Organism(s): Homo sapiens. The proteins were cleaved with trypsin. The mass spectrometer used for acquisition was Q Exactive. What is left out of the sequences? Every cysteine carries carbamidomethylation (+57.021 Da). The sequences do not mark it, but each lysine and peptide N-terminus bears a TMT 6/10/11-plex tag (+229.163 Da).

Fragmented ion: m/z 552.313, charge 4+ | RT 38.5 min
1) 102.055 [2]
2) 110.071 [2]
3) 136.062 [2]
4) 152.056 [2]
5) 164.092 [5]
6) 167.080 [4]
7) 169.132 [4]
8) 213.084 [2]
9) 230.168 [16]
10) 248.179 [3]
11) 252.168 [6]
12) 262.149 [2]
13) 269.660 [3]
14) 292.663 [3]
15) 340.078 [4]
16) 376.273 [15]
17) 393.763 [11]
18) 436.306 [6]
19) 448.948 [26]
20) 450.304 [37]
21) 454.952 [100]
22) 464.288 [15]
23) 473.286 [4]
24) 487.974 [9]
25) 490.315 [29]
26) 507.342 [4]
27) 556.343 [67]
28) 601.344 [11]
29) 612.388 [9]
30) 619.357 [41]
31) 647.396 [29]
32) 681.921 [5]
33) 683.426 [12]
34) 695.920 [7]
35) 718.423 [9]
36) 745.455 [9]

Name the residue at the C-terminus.
K = lysine.

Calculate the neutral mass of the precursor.
2205.223 Da, calculated as (m/z − 1.00728) × 4.

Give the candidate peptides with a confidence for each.
AQKLPDLS[Phospho]PVENK
How sure: high, 99%

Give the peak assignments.
556.343	b6++
619.357	y3
450.304	b4++
647.396	b8-H3PO4++
490.315	y2
230.168	cleaved tag
376.273	y1
683.426	internal KLPD
393.763	b3++
601.344	y3-H2O
745.455	b10-H3PO4++
718.423	y4
695.920	b9-H3PO4++
473.286	y2-NH3
102.055	immonium E
213.084	internal PD

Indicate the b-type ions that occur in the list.
b3, b4 and b6.

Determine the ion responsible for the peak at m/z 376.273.
m/z 376.273 corresponds to y1, i.e. the last residue (K), charge 1+.

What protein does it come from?
Protein PRRC2C (PRRC2C, Q9Y520), residues 2098 to 2110.